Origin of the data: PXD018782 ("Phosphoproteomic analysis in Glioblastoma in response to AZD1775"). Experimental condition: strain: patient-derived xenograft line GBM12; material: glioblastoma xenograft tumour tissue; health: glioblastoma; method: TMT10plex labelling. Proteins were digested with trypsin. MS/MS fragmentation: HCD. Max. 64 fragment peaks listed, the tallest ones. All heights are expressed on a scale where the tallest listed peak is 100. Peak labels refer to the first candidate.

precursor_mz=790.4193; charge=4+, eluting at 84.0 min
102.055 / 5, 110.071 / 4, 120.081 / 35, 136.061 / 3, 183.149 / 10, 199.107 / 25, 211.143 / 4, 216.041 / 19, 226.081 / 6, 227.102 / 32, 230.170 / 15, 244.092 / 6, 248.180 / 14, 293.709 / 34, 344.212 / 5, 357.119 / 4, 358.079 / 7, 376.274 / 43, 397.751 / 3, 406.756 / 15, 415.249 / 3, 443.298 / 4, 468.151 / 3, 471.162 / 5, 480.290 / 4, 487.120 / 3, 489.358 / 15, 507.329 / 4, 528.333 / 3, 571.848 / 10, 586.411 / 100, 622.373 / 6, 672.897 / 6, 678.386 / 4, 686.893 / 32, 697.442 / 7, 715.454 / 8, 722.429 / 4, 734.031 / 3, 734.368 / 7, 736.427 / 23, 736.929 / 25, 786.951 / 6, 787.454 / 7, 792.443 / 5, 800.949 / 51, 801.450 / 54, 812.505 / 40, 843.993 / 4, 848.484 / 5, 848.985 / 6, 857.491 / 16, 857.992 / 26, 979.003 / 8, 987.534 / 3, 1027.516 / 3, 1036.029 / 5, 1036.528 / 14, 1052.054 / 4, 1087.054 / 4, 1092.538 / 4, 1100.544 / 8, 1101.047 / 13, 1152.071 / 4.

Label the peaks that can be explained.
y_1: 376.27
y_2: 489.36
y_3: 586.41
y_3(2+): 293.71
y_4: 715.45
y_5: 812.51
y_5(2+): 406.76
y_6(2+): 480.29
b_1: 344.21
b_2: 415.25
b_3: 528.33
b_4(2+): 443.30
b_5(2+): 507.33
b_6(2+): 571.85
b_7(2+): 622.37
b_8(2+): 686.89
b_9(2+): 736.43
b_10(2+): 800.95
b_11(2+): 857.49
b_12(2+): 979.00
b_13(2+): 1036.03
b_14(2+): 1100.54
y_4-18: 697.44
y_5-18(2+): 397.75
b_8-17(2+): 678.39
b_10-17(2+): 792.44
b_11-18(2+): 848.48
b_11-17(2+): 848.99
b_13-17(2+): 1027.52
int(PI-28): 183.15
int(PE-28): 199.11
int(PI): 211.14
int(NE-18): 226.08
int(PE): 227.10
int(NE): 244.09
int(LY(ph)): 357.12
int(Y(ph)N): 358.08
int(LY(ph)N): 471.16
int(Y(ph)NE): 487.12
imm E: 102.06
imm F: 120.08
imm Y(ph): 216.04
whole tag: 230.17
b_9(2+) 13C: 736.93
b_10(2+) 13C: 801.45
b_11(2+) 13C: 857.99
b_14(2+) 13C: 1101.05

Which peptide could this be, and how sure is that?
{"(tmt)-NALK(tmt)QETEVELY(ph)NEFPEPIK(tmt)": "99%"}

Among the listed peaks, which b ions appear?
b1, b2, b3, b4, b5, b6, b7, b8, b9, b10, b11, b12, b13 and b14.

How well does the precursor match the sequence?
Calc. m/z 790.4212, error -2.4 ppm.

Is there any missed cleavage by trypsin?
It contains 1, located after K4.